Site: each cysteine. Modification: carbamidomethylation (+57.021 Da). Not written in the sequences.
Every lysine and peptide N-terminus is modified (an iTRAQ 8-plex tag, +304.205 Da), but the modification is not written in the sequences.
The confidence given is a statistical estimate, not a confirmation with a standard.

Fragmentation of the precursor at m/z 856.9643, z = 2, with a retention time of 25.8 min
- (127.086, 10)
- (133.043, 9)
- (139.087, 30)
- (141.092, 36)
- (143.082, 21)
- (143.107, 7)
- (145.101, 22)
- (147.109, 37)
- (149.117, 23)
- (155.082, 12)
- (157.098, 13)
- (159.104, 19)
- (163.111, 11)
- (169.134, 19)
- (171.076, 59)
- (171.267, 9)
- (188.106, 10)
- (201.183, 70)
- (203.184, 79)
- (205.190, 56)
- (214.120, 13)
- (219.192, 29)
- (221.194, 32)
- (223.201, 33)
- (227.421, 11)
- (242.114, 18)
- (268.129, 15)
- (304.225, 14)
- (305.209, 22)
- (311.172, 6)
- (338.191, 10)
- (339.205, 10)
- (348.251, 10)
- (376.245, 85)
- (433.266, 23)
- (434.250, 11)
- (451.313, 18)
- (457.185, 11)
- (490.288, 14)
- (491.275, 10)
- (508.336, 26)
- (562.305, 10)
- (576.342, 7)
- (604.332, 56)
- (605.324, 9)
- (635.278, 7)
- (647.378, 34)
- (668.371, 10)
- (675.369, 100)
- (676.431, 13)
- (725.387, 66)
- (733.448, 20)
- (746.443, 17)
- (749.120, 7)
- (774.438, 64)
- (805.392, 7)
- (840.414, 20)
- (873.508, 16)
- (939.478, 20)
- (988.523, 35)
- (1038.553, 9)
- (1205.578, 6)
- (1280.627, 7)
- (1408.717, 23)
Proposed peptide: AGGNAVVDGCGK
P(correct): 0.99
Modified residues: only the fixed ones | Elemental formula: C57[13C]14H121N21[15N]2O23S | Calculated monoisotopic mass: 1711.9137 Da | Mass error: +0.2 ppm | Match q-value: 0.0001 | From protein: Glutamate--cysteine ligase (A0A8C2SFE3) | Position in protein: 401-412 | Protein's organism: Capra hircus
Fragment assignments: {"675.37": "b5", "376.25": "b1", "725.39": "y4", "774.44": "b6", "604.33": "b4", "988.52": "b8", "647.38": "a5", "508.34": "y2", "433.27": "b2", "305.21": "intact tag", "840.41": "y5", "939.48": "y6", "451.31": "y1", "746.44": "a6", "873.51": "b7", "490.29": "b3", "348.25": "a1", "668.37": "y3", "1038.55": "y7", "133.04": "imm C(cam)", "1280.63": "y10", "1205.58": "b10"}

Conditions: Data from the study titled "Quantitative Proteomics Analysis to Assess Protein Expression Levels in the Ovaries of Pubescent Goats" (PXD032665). The sample was obtained from Capra hircus. Sample details: strain: Anhui white goat; material: ovary; itraq mix: prepubertal and pubertal ovaries. The sample was digested using trypsin. Spectra were acquired on Q Exactive HF.